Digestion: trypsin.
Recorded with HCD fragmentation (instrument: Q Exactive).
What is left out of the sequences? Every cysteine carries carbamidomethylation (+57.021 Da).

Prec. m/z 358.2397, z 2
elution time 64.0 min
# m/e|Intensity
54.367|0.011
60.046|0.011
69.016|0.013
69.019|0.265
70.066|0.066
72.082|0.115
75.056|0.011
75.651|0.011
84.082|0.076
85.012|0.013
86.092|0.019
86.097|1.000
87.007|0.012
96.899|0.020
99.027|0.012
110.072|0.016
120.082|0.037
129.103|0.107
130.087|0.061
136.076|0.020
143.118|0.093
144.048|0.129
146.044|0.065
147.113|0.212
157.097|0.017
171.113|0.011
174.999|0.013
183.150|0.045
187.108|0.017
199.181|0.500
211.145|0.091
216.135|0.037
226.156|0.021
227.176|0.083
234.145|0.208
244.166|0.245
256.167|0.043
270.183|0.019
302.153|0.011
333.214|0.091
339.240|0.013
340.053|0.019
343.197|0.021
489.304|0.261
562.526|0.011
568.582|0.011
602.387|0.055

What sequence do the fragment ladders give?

The uncharged mass of the precursor at m/z 358.2397 (2+) is 714.465 Da.

y ladder (C-terminus first), start = water + proton (19.018):
y1 147.113: +128.095 = K
y2 234.145: +87.032 = S
y3 333.214: +99.069 = V
y? 489.304: +156.090 = a gap consistent with R, or G + V
y? 602.387: +113.083 = L/I
MH+ exceeds the last y ion by 113.09, corresponding to L/I

Putting the steps together: LL(156.090 Da)VSK. This is not a full sequence. L = Leu or Ile.

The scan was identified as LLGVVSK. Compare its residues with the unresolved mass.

156.090 Da is GV, whose residues add up to 156.090.
The whole peptide comes to 714.464 Da, against 714.465 measured.

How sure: 0.95
Matched peaks: 147.113: y1, 234.145: y2, 333.214: y3, 489.304: y5, 602.387: y6, 227.176: b2, 129.103: y1-H2O, 130.087: y1-NH3, 216.135: y2-H2O, 199.181: a2, 143.118: int(LG-CO), 157.097: int(GV), 171.113: int(LG), 187.108: int(VS), 256.167: int(GVV), 270.183: int(LGV), 343.197: int(GVVS), 60.046: S immonium, 72.082: V immonium, 84.082: K-NH3 immonium, 86.097: L/I immonium